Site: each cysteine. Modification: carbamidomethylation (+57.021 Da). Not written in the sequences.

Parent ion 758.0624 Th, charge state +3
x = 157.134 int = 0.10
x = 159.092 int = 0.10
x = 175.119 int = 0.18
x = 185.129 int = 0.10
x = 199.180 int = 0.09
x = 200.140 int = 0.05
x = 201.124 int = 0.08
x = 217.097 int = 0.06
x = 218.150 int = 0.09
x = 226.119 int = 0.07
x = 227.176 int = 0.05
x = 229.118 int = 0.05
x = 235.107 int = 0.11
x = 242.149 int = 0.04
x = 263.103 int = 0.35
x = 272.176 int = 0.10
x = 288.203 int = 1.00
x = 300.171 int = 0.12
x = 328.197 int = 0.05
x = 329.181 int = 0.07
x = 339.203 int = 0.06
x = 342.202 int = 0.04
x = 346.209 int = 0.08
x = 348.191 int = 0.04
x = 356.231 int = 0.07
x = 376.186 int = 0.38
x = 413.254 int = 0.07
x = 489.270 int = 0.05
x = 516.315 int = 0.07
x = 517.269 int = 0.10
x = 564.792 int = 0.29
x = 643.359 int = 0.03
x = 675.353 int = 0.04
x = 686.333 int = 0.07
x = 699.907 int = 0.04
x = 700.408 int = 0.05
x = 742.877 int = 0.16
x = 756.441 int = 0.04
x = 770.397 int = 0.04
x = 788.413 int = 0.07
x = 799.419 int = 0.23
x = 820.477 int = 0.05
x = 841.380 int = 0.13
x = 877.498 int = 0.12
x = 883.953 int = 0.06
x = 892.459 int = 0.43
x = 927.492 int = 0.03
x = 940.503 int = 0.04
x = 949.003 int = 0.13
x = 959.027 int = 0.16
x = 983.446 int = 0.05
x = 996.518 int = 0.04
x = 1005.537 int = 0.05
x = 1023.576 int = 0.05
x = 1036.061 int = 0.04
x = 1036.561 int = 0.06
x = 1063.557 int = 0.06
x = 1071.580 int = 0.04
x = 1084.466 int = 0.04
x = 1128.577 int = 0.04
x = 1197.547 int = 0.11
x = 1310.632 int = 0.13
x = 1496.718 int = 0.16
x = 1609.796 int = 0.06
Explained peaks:
  175.119 y1
  288.203 y2
  517.269 y4
  1128.577 y9
  564.792 y9++
  686.333 y11++
  742.877 y12++
  799.419 y13++
  892.459 y14++
  949.003 y15++
  1005.537 y16++
  263.103 b2
  376.186 b3
  489.270 b4
  675.353 b5
  770.397 y6-H2O
  983.446 y8-NH3
  883.953 y14-NH3++
  235.107 a2
  348.191 a3
  199.180 internal-LL-CO
  201.124 internal-DL-CO
  227.176 internal-LL
  229.118 internal-DL
  242.149 internal-IQ
  272.176 internal-LW-CO
  300.171 internal-LW
  342.202 internal-DLL
  413.254 internal-LLW
  159.092 Imm-W
First choice: FDLLWLIQDKPDRDNDLR
Chance of being right: 99%
Molecular formula: C102H158N28O31
Precursor error: +0.3 ppm
Explained intensity: 65%
Cleavages seen: 10 of 17
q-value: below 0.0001
Protein: DNA replication licensing factor MCM7 (MCM7, A0A9D4FU75)
Species: Dreissena polymorpha
Precursor neutral mass: 2271.165 Da

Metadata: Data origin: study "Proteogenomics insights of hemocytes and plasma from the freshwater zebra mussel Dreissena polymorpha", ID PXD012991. Organism: Dreissena polymorpha. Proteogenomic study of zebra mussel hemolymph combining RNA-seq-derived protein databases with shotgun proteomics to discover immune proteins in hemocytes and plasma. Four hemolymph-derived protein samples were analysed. Digestion enzyme: trypsin. The instrument was Q Exactive.